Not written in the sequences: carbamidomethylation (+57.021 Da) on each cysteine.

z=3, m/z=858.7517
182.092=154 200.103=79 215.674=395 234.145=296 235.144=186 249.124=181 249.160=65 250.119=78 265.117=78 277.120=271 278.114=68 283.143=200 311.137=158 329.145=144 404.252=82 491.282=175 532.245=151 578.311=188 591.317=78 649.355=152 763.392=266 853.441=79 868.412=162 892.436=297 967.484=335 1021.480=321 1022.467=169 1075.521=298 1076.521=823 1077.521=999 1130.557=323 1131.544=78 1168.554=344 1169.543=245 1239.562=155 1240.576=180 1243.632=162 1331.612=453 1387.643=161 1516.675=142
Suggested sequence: YVKEYGINYIYFEENASSAVSK (confident)
PTMs: none; Calculated monoisotopic mass: 2573.2326 Da; Source protein: Zinc ABC transporter substrate-binding protein AdcA (IGS65_001820, A0AAX1K462); Neutral mass: 2573.233 Da; Order not shown by the fragments: Y1-I7, A19-V20, S21-K22
Interpreted peaks: y2 at 234.145, y4 at 404.252, y5 at 491.282, y6 at 578.311, y7 at 649.355, y8 at 763.392, y9 at 892.436, y10 at 1021.480, y11 at 1168.554, y12 at 1331.612, b7 at 853.441, b8 at 967.484, b9 at 1130.557, b10 at 1243.632, a2 at 235.144

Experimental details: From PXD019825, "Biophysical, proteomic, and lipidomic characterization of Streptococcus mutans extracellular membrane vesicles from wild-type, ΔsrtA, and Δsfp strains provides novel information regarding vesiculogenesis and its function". Species: Streptococcus mutans serotype C. Recorded for this sample: material: cytoplasmic membrane; medium: Terleckyj defined medium; genotype: sfp deletion. Digestion protease: trypsin. Instrument: Q Exactive HF.